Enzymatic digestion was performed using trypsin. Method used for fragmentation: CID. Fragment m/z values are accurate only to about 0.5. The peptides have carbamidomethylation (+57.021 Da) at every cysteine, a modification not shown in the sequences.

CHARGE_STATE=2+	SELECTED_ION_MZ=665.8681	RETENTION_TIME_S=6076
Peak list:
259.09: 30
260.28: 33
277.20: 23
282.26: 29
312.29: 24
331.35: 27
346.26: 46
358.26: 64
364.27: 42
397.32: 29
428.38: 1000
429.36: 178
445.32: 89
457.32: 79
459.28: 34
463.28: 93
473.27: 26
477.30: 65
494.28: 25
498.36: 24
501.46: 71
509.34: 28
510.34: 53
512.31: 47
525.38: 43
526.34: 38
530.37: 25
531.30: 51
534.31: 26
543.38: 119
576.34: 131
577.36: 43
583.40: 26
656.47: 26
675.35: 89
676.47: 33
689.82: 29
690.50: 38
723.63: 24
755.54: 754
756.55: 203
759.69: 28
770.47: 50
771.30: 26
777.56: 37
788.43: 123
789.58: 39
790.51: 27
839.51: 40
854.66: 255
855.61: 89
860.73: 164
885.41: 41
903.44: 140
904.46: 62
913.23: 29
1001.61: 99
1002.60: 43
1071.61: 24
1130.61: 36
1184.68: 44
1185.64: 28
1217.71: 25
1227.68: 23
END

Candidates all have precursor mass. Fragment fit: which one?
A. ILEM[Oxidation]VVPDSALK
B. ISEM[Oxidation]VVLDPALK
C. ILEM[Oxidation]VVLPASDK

(B)
Counting the matched b and y ions gives 6 for A, 18 for B and 2 for C.

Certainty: confident
Assignments: y2 at 260.28, b3-H2O at 312.29, y3 at 331.35, y4 at 428.38, y4 M+1 at 429.36, b4-H2O at 459.28, b4 at 477.30, y5-H2O at 525.38, y5 at 543.38, b5 at 576.34, b5 M+1 at 577.36, y6 at 656.47, b6 at 675.35, b6 M+1 at 676.47, y7 at 755.54, y7 M+1 at 756.55, b7-H2O at 770.47, b7-H2O M+1 at 771.30, b7 at 788.43, b7 M+1 at 789.58, y8 at 854.66, y8 M+1 at 855.61, b8-H2O at 885.41, b8 at 903.44, b8 M+1 at 904.46, y9 at 1001.61, y9 M+1 at 1002.60, b10 at 1071.61, y10 at 1130.61, b11 at 1184.68, b11 M+1 at 1185.64, y11 at 1217.71